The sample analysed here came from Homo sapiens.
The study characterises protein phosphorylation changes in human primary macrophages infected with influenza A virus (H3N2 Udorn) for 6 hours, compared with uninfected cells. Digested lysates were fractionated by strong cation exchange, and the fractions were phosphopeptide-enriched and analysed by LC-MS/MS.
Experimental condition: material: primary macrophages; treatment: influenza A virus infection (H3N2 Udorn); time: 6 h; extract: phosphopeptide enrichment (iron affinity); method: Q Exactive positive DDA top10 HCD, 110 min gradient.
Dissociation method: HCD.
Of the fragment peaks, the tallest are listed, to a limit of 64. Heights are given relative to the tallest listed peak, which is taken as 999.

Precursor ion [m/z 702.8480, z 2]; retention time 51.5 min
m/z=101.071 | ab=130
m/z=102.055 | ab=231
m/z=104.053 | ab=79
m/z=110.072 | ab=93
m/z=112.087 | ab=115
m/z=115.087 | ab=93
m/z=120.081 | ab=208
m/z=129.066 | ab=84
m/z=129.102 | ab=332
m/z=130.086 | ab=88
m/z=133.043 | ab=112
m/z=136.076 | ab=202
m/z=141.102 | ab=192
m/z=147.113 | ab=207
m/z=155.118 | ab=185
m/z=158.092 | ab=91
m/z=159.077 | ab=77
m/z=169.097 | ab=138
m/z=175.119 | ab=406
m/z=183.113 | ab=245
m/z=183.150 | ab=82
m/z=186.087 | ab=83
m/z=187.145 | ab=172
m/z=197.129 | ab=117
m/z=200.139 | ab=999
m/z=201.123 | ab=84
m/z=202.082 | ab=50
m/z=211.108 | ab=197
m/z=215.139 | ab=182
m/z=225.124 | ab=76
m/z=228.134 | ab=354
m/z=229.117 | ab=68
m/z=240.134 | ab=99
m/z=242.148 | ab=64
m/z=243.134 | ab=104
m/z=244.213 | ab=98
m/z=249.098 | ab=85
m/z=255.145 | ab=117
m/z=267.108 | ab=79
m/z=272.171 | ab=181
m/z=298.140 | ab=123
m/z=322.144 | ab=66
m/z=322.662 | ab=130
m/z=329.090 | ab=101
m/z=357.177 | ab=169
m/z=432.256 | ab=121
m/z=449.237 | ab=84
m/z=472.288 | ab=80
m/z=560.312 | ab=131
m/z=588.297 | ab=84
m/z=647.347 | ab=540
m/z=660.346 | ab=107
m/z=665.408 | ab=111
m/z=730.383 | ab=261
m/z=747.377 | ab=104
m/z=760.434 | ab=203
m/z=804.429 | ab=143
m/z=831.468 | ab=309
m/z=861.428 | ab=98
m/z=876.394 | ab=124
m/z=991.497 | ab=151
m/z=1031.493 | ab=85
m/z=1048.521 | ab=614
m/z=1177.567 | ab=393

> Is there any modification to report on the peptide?
Yes. Modification list: carbamidomethylation on C5.

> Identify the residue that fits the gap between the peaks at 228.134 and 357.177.
Between the peaks lies a gap of 129.043, matching glutamate (E), for which the residue mass is 129.043.

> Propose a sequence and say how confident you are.
NLEGC[Carbamidomethyl]ALSQGSLR [near certain]

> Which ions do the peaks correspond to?
imm Q = 101.071, imm E = 102.055, imm R-NH3 = 112.087, imm C(cam) = 133.043, y1-NH3 = 158.092, y1 = 175.119, internal-LS-H2O = 183.113, internal-QG = 186.087, a2 = 200.139, internal-LS = 201.123, b2-NH3 = 211.108, internal-LE-CO = 215.139, internal-LE-H2O = 225.124, b2 = 228.134, internal-LE = 243.134, b3 = 357.177, y4 = 432.256, y5 = 560.312, y6 = 647.347, y7 = 760.434, y8 = 831.468, y9 = 991.497, y10-NH3 = 1031.493, y10 = 1048.521, y11 = 1177.567

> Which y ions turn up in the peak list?
y1, y4, y5, y6, y7, y8, y9, y10 and y11.